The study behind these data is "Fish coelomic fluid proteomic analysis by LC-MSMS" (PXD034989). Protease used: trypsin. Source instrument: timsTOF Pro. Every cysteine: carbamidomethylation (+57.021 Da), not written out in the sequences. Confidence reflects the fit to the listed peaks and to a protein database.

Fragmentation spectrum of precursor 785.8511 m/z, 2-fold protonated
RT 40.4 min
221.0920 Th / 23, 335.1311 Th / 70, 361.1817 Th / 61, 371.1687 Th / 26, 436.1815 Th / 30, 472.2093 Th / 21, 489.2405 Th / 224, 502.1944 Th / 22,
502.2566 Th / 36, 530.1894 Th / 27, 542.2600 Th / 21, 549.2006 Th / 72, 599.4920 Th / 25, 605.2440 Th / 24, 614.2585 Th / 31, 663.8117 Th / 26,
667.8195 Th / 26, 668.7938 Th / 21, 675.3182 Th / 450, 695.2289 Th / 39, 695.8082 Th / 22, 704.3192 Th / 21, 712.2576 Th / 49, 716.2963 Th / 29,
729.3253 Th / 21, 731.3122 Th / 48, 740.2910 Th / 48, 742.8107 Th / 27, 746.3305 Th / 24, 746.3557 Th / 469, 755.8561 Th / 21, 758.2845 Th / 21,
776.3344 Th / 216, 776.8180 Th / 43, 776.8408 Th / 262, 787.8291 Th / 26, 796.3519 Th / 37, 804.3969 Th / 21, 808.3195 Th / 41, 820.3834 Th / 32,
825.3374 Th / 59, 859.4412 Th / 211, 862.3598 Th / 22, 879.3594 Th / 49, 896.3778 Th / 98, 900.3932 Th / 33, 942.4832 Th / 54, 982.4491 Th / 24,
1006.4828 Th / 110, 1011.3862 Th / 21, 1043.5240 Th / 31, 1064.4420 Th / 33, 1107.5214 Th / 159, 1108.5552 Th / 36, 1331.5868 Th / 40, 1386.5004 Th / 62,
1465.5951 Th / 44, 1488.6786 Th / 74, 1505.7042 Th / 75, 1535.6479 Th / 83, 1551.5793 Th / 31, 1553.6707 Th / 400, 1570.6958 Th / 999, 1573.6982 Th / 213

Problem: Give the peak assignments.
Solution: 361.1817 = y3 +EGR, 489.2405 = y4 +Q, 675.3182 = y5 +W, 746.3557 = y6 +A, 859.4412 = y7 +L, 1006.4828 = y8 +M(ox), 1107.5214 = y9 +T, 704.3192 = y12 2+ +GNE, 221.0920 = b2 +YG, 335.1311 = b3 +N, 712.2576 = b6 +ETM(ox), 825.3374 = b7 +L, 896.3778 = b8 +A, 472.2093 = y4-NH3, 729.3253 = y6-NH3, 1043.5240 = y9-CH4SO, 695.8082 = y12-NH3 2+, 695.2289 = b6-NH3, 808.3195 = b7-NH3, 879.3594 = b8-NH3, 1064.4420 = b9-H2O, 776.8408 = precursor-H2O 2+, 1570.6958 = precursor

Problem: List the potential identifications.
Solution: YGNETM(ox)LAWQEGR (confidence 0.99)

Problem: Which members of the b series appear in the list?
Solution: b2, b3, b6, b7 and b8.

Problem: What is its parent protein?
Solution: Ribosyldihydronicotinamide dehydrogenase [quinone] (LOC113098504, A0A6P6PF19, Carassius auratus), residues 68 to 80; the same sequence is also encoded elsewhere (other genes: 11).

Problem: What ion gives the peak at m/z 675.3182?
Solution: The ion y5 gives the peak at m/z 675.3182; it corresponds to the last 5 residues (WQEGR), charge 1+.